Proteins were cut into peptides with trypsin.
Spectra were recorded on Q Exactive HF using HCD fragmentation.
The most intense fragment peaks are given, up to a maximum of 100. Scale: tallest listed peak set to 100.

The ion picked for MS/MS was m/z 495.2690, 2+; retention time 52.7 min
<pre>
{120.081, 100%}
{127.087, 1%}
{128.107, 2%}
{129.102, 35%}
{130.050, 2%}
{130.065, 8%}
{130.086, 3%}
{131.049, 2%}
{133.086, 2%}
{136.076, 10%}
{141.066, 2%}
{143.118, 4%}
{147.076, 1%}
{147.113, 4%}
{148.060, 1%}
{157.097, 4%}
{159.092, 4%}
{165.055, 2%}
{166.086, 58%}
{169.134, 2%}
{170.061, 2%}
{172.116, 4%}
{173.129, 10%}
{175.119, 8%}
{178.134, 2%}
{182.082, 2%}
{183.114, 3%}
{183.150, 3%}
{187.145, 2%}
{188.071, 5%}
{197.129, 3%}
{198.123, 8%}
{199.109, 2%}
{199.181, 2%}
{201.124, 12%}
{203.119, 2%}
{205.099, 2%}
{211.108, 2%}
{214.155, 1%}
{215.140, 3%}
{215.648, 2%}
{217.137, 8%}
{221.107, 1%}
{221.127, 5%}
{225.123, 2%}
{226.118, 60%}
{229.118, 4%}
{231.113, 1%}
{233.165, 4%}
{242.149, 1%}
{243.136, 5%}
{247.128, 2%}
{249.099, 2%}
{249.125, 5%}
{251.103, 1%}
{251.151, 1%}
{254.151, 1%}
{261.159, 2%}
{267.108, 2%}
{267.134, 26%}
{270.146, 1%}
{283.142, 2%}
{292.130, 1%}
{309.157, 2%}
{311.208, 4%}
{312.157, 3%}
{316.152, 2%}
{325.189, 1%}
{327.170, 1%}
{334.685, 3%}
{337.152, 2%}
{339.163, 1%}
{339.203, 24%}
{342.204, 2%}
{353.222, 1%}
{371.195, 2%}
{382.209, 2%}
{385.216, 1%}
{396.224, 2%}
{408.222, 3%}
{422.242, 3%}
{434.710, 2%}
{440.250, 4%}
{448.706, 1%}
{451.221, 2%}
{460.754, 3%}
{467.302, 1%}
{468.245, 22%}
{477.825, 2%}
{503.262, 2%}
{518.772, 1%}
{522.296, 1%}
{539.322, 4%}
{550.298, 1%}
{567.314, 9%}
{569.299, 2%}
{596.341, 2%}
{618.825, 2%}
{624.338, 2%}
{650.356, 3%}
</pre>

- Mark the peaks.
  166.086 → y1
267.134 → y2
157.097 → b2
254.151 → b3
382.209 → b4
624.338 → b6
249.125 → y2-H2O
129.102 → a2
596.341 → a6
325.189 → VPQ internal
339.203 → PQI internal
342.204 → IEV internal
371.195 → QIE internal
468.245 → PQIE internal
567.314 → PQIEV internal
120.081 → imm(F)

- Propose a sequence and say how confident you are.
  GVPQIEVTF
How sure: 0.98